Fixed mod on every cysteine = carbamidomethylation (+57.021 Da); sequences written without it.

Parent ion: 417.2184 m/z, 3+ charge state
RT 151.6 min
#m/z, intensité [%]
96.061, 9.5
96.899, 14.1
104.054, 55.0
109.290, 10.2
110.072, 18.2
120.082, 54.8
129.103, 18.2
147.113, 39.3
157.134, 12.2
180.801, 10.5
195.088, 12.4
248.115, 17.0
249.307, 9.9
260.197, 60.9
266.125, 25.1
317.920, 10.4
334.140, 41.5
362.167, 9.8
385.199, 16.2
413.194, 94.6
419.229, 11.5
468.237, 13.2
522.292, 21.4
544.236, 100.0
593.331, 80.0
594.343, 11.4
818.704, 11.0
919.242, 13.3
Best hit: HGAFMLAFDLK
How sure: 99%
PTMs: none
Chemical formula: C59H88N14O14S
Theoretical neutral mass: 1248.6325 Da
Error: +0.7 ppm
Intensity explained: 83%
Backbone bonds with an ion: 8 of 10
Order not shown by the fragments: H1-G2, F8-D9
Fragment assignments: 544.24 [b5], 413.19 [b4], 593.33 [y5], 260.20 [y2], 104.05 [Imm-M], 120.08 [Imm-F], 334.14 [int. AFD], 147.11 [y1], 266.13 [b3], 522.29 [y4], 129.10 [y1-H2O], 110.07 [Imm-H], 248.12 [b3-H2O], 385.20 [a4], 195.09 [b2], 419.23 [y7 2+]

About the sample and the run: Material from Mus musculus was analysed. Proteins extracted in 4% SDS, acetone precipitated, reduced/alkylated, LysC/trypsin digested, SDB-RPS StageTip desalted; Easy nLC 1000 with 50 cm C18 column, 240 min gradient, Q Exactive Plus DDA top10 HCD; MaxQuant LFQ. Sample conditions: material: primary hepatocytes; genotype: liver-specific Cluh knockout. Digestion of the proteins employed trypsin. Acquired with HCD fragmentation.